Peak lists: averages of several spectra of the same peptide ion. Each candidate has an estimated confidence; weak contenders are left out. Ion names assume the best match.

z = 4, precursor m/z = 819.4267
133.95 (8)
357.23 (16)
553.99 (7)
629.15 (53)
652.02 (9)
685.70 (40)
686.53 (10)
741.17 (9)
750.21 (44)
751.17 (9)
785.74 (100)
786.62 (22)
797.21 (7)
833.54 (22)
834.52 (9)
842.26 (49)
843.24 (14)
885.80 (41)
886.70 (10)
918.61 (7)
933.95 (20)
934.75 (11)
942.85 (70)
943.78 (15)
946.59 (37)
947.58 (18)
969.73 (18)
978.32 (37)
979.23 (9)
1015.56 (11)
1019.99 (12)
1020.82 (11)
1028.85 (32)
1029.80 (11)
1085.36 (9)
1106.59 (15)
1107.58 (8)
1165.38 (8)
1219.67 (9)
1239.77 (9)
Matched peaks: 685.70 -> y_14++; 750.21 -> y_15++ +E; 785.74 -> y_16++ +A; 842.26 -> y_17++ +L; 885.80 -> y_18++ +S; 942.85 -> y_19++ +N; 978.32 -> y_20++ +A; 1028.85 -> y_21++ +T; 1165.38 -> y_23++ +C[Carbamidomethyl]L; 833.54 -> b_7; 946.59 -> b_8 +I; 1106.59 -> b_9 +C[Carbamidomethyl]; 553.99 -> b_9++; 1219.67 -> b_10 +L; 797.21 -> b_14++; 1239.77 -> y_13-NH3; 741.17 -> y_15-H2O++; 918.61 -> a_8; 629.15 -> y_19+++ or y_13++; 1085.36 -> y_22++ or b_20-H2O++; 834.52 -> b_7 iso1; 947.58 -> b_8 iso1; 1107.58 -> b_9 iso1
Interpretation: EDVRDAFIC[Carbamidomethyl]LTANSLAELPAGSVVGSASLRR, 90%
PTMs: carbamidomethylation on C9 | Molecular formula: C139H232N42O47S | Intensity explained: 75% | Order taken from the database: E1-F7, L18-R31

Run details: Sample origin: Zea mays. Fragmented using HCD. Expect fragment mass errors of up to 0.5 m/z.